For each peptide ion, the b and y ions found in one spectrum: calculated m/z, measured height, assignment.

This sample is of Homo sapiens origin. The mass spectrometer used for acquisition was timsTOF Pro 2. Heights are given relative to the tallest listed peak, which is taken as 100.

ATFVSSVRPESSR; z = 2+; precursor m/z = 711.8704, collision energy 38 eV
349.183  88 (y3)
419.229  100 (b4)
575.278  58 (y5)
731.379  46 (y6)
848.462  46 (b8)
917.480  33 (y8)
1004.512  29 (y9)
1074.558  32 (b10)
1248.622  38 (b12)
1250.649  31 (y11)

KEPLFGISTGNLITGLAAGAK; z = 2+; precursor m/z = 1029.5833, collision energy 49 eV
258.145  40 (b2)
275.171  42 (y3)
346.208  88 (y4)
417.246  51 (y5)
468.282  45 (b4)
530.330  35 (y6)
587.351  68 (y7)
615.350  36 (b5)
672.372  46 (b6)
688.399  100 (y8)
785.456  98 (b7)
801.483  36 (y9)
872.488  12 (b8)
914.567  28 (y10)
973.535  34 (b9)
1028.610  22 (y11)
1030.557  63 (b10)
1085.631  37 (y12)
1144.600  24 (b11)
1186.679  21 (y13)
1257.684  22 (b12)
1273.711  36 (y14)
1370.768  32 (b13)
1386.795  44 (y15)
1443.817  29 (y16)
1590.885  22 (y17)
1703.969  12 (y18)

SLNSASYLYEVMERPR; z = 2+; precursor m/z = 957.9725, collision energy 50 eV
272.172  90 (y2)
402.198  90 (b4)
428.273  54 (y3)
688.356  73 (y5)
723.331  93 (b7)
787.424  56 (y6)
916.467  100 (y7)
1079.530  10 (y8)
1192.614  70 (y9)

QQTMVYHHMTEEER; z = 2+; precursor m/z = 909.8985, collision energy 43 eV
358.172  41 (b3)
489.213  79 (b4)
562.247  39 (y4)
588.281  38 (b5)
663.294  35 (y5)
751.344  53 (b6)
794.335  34 (y6)
888.403  54 (b7)
931.394  100 (y7)
1068.453  49 (y8)
1231.516  23 (y9)
1330.584  19 (y10)
1690.731  27 (y13)

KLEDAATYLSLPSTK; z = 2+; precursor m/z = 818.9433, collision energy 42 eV
432.245  86 (y4)
486.256  67 (b4)
628.330  100 (b6)
632.361  83 (y6)
729.378  87 (b7)
745.445  61 (y7)
908.509  47 (y8)
1009.556  67 (y9)
1092.557  73 (b10)

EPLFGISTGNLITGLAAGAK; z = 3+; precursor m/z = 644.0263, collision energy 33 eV
275.171  34 (y3)
294.179  40 (y7^2)
346.208  19 (y4)
417.246  48 (y5)
530.330  33 (y6)
587.351  67 (y7)
637.359  26 (y14^2)
657.361  24 (b6)
688.399  100 (y8)
722.412  26 (y16^2)
744.393  23 (b7)
801.483  37 (y9)
902.462  24 (b9)
914.567  6 (y10)
1016.505  25 (b10)
1129.589  17 (b11)

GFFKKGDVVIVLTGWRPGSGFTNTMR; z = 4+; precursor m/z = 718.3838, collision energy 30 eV
440.240  29 (b8^2)
480.261  23 (b4)
489.774  28 (b9^2)
521.250  18 (y4)
534.251  24 (y10^2)
546.316  47 (b10^2)
595.850  66 (b11^2)
608.355  16 (b5)
612.301  16 (y11^2)
622.298  15 (y5)
652.392  33 (b12^2)
665.377  16 (b6)
702.916  38 (b13^2)
705.341  31 (y12^2)
731.427  28 (b14^2)
733.852  60 (y13^2)
780.404  12 (b7)
784.375  100 (y14^2)
824.466  11 (b15^2)
840.917  93 (y15^2)
879.472  28 (b8)
890.452  38 (y16^2)
913.420  15 (y8)
946.994  28 (y17^2)
970.441  14 (y9)
978.541  16 (b9)
979.554  16 (b18^2)
996.528  61 (y18^2)
1067.494  17 (y10)
1091.625  27 (b10)
1190.693  18 (b11)
1303.777  13 (b12)

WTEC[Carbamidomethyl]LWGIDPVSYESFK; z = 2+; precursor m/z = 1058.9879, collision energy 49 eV
294.181  61 (y2)
510.256  55 (y4)
577.208  52 (b4)
673.319  64 (y5)
690.292  52 (b5)
760.351  100 (y6)
876.371  50 (b6)
933.392  59 (b7)
956.472  67 (y8)
1046.476  18 (b8)
1071.499  53 (y9)
1184.583  41 (y10)
1241.605  51 (y11)
1427.684  41 (y12)

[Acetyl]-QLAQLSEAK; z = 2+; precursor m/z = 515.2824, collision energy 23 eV
284.160  18 (b2)
355.198  33 (b3)
434.225  64 (y4)
483.256  46 (b4)
547.309  44 (y5)
596.340  24 (b5)
675.367  100 (y6)
812.415  13 (b7)
883.452  10 (b8)

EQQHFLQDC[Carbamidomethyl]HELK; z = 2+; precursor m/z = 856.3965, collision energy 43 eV
386.167  100 (b3)
389.239  74 (y3)
523.226  95 (b4)
526.298  81 (y4)
670.294  57 (b5)
686.329  98 (y5)
783.378  84 (b6)
801.356  11 (y6)
929.415  80 (y7)
1026.464  83 (b8)
1042.499  85 (y8)
1186.495  74 (b9)
1189.567  64 (y9)
1323.553  74 (b10)
1326.626  39 (y10)

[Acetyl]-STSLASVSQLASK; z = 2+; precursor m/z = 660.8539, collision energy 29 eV
234.145  60 (y2)
305.182  100 (y3)
418.266  40 (y4)
589.283  36 (b6)
732.425  65 (y7)
903.442  41 (b9)
1016.526  19 (b10)
1087.563  22 (b11)